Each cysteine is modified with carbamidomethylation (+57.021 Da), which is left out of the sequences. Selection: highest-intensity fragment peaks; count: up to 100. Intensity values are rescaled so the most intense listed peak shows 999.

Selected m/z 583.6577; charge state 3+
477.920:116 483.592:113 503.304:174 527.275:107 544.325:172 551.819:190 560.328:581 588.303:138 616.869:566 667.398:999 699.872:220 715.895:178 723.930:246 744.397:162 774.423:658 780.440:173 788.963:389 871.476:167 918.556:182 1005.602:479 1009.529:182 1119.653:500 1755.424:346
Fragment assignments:
* 918.556 = y8
* 1005.602 = y9 +S
* 503.304 = y9^2
* 1119.653 = y10 +N
* 560.328 = y10^2
* 616.869 = y11^2 +L
* 667.398 = y12^2 +T
* 723.930 = y13^2 +L
* 551.819 = y10-17^2
Peptide matches:
1) (+42.01)-MELTLNSSSSLIKRK (good, 90%)
Chemical formula: C74H133N21O25S | Mass error: +0.6 ppm | Share of listed intensity explained: 56% | Bond coverage: 6 of 14 | Precursor neutral mass: 1747.951 Da | Stretches of unproven order: M1-E2, S8-K15

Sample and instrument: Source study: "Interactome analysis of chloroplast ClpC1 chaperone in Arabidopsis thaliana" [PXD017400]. This sample is of Arabidopsis thaliana origin. Sample details: material: rosette leaf, StrepTactin affinity eluate. Enzymatic digestion was performed using trypsin. Run on Q Exactive.